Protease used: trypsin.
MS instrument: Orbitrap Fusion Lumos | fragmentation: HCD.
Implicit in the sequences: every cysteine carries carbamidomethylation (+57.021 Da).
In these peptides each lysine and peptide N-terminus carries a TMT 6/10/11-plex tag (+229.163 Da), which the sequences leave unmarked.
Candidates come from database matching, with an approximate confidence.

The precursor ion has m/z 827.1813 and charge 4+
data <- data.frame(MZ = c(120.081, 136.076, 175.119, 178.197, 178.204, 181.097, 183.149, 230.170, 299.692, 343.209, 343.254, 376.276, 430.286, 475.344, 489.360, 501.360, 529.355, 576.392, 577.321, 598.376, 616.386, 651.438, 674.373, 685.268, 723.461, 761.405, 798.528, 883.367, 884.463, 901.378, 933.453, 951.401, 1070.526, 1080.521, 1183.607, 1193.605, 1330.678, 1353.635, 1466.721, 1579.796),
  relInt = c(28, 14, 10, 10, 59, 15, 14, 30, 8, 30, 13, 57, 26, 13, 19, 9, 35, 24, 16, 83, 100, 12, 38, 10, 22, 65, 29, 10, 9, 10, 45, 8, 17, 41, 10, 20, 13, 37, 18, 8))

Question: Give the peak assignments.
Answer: 175.119 = y1 +R | 343.209 = y3 +PA | 577.321 = y5 +PH | 674.373 = y6 +P | 761.405 = y7 +S | 933.453 = y9 +GD | 1080.521 = y10 +F | 1193.605 = y11 +L | 1353.635 = y12 +C | 1466.721 = y13 +L | 1579.796 = y14 +L | 343.254 = b1 +L | 430.286 = b2 +S | 529.355 = b3 +V | 616.386 = b4 +S | 598.376 = b4-H2O | 501.360 = a3 | 120.081 = imm. F | 230.170 = cleaved tag

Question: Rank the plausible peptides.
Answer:
* LSVSPLPTLTEDDELLCLFGDSPPHPAR (0.99)

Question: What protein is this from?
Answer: Plexin-B2 (Plxnb2, B2RXS4), residues 541 to 568; the same sequence is also encoded elsewhere (other genes: 1).

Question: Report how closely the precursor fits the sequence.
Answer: +3.3 ppm, based on a calculated m/z of 827.1786.

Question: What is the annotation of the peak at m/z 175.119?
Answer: The annotation at m/z 175.119 is y1, which stands for the last residue (R), charge 1+.